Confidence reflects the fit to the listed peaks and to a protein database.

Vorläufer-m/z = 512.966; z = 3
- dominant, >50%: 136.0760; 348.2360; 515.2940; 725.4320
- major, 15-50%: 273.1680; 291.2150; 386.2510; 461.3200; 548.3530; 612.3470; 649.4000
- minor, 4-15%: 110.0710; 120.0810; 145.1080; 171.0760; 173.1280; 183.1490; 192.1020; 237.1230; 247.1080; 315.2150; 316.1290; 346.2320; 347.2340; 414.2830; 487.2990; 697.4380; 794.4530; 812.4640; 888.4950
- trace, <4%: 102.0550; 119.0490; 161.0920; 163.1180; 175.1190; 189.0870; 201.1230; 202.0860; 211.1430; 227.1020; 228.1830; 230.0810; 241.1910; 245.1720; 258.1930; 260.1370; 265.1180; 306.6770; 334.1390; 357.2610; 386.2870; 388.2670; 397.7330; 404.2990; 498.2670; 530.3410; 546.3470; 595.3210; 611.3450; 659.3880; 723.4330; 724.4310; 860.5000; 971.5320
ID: (itraq4)-QLEPIYTSLGK(itraq4)
Confidence: 99%
Formula: C65[13C]6H117N15[15N]2O20; From protein: Protein disulfide-isomerase A4 (Pdia4, P08003); Position in protein: 553-563; Species: Mus musculus; Precursor neutral mass: 1535.876 Da
Annotation: 102.0550 [Imm-E] | 136.0760 [Imm-Y] | 145.1080 [tag ion] | 161.0920 [int TS-28] | 171.0760 [int TS-18] | 173.1280 [int SL-28] | 183.1490 [int PI-28] | 189.0870 [int TS] | 201.1230 [int SL] | 211.1430 [int PI] | 227.1020 [int EP] | 237.1230 [int YT-28] | 245.1720 [a1] | 247.1080 [int YT-18] | 265.1180 [int YT] | 273.1680 [b1] | 291.2150 [y1] | 348.2360 [y2] | 386.2510 [b2] | 397.7330 [y6-18^2] | 461.3200 [y3] | 487.2990 [a3] | 498.2670 [b3-17] | 515.2940 [b3] | 530.3410 [y4-18] | 548.3530 [y4] | 595.3210 [b4-17] | 612.3470 [b4] | 649.4000 [y5] | 697.4380 [a5] | 725.4320 [b5] | 794.4530 [y6-18] | 812.4640 [y6] | 860.5000 [a6] | 888.4950 [b6] | 971.5320 [b7-18]

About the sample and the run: This sample is of Mus musculus origin. Conditions of this sample: material: sperm; itraq mix: Cmtm4 knockout and wild type. The sample was digested using trypsin. Instrument used: Q Exactive.